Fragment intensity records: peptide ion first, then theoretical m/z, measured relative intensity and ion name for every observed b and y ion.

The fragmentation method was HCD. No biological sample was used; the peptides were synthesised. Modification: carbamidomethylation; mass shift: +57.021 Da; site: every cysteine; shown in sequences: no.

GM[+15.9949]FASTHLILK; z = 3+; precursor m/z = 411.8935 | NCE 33
- 147.113 / 100 = y_1
- 205.064 / 30 = b_2
- 260.197 / 36 = y_2
- 312.216 / 8 = y_5++
- 373.281 / 15 = y_3
- 406.255 / 10 = y_7++
- 441.774 / 7 = y_8++
- 486.365 / 18 = y_4
- 515.308 / 6 = y_9++
- 724.472 / 6 = y_6
- 811.504 / 16 = y_7
- 882.541 / 7 = y_8

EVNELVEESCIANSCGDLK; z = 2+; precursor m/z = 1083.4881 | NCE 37
- 147.113 / 24 = y_1
- 229.118 / 73 = b_2
- 260.197 / 63 = y_2
- 343.161 / 89 = b_3
- 432.245 / 38 = y_4
- 472.204 / 85 = b_4
- 585.288 / 24 = b_5
- 592.276 / 58 = y_5
- 679.308 / 69 = y_6
- 793.351 / 76 = y_7
- 864.388 / 100 = y_8
- 1224.535 / 28 = y_11
- 1482.620 / 30 = y_13

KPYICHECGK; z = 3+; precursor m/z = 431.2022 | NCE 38
- 147.113 / 49 = y_1
- 204.134 / 49 = y_2
- 364.165 / 100 = y_3
- 395.652 / 25 = y_6++
- 452.194 / 26 = y_7++
- 493.208 / 64 = y_4
- 630.266 / 89 = y_5
- 790.297 / 89 = y_6
- 903.381 / 85 = y_7
- 1066.444 / 37 = y_8

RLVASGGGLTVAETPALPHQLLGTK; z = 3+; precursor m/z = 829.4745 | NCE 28
- 147.113 / 9 = y_1
- 305.182 / 15 = y_3
- 418.266 / 6 = y_4
- 447.264 / 17 = y_8++
- 456.767 / 29 = b_10++
- 503.806 / 5 = y_9++
- 506.301 / 15 = b_11++
- 541.819 / 22 = b_12++
- 587.851 / 58 = y_11++
- 606.341 / 22 = b_13++
- 638.375 / 21 = y_12++
- 656.865 / 23 = b_14++
- 698.394 / 15 = b_8
- 738.414 / 5 = y_14++
- 893.520 / 84 = y_8
- 912.526 / 36 = b_10
- 1006.604 / 13 = y_9
- 1011.595 / 30 = b_11
- 1077.641 / 12 = y_10
- 1082.632 / 22 = b_12
- 1174.694 / 100 = y_11
- 1211.674 / 29 = b_13
- 1275.742 / 18 = y_12
- 1312.722 / 26 = b_14
- 1404.785 / 13 = y_13
- 1475.822 / 10 = y_14